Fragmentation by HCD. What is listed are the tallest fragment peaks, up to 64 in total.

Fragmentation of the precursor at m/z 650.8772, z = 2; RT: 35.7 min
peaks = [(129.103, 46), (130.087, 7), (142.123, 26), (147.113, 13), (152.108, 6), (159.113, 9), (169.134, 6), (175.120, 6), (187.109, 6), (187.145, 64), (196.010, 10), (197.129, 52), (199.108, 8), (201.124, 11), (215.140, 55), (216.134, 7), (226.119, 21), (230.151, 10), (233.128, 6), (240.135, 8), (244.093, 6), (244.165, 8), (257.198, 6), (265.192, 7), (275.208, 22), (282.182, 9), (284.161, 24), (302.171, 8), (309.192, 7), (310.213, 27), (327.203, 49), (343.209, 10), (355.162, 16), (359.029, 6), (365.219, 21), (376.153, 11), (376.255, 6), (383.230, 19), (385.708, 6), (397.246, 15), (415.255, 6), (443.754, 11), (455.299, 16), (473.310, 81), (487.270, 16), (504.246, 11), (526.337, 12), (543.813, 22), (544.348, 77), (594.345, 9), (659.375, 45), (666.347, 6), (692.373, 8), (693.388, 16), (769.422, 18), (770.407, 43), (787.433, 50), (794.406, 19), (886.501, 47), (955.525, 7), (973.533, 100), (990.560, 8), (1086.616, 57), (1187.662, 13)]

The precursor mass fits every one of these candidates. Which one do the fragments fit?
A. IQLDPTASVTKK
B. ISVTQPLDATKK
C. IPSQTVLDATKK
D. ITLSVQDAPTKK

ITLSVQDAPTKK, labeled D. For the b and y ions, the match counts are 5 for A, 6 for B, 5 for C and 16 for D.

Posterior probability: 99%
What each peak is: 129.103 = y1-H2O | 130.087 = y1-NH3 | 147.113 = y1 | 159.113 = internal SV-CO | 187.109 = internal SV | 187.145 = a2 | 197.129 = b2-H2O | 199.108 = internal PT | 201.124 = internal LS | 215.140 = b2 | 230.151 = internal TK | 244.093 = internal QD | 257.198 = y2-H2O | 275.208 = y2 | 284.161 = internal TLS-H2O | 302.171 = internal TLS | 309.192 = internal PTK-H2O | 310.213 = b3-H2O | 327.203 = internal PTK | 376.255 = y3 | 385.708 = y7-NH3++ | 397.246 = b4-H2O | 415.255 = b4 | 443.754 = y8++ | 455.299 = y4-H2O | 473.310 = y4 | 487.270 = y9++ | 526.337 = y5-H2O | 543.813 = y10++ | 544.348 = y5 | 659.375 = y6 | 769.422 = y7-H2O | 770.407 = y7-NH3 | 787.433 = y7 | 886.501 = y8 | 955.525 = y9-H2O | 973.533 = y9 | 1086.616 = y10 | 1187.662 = y11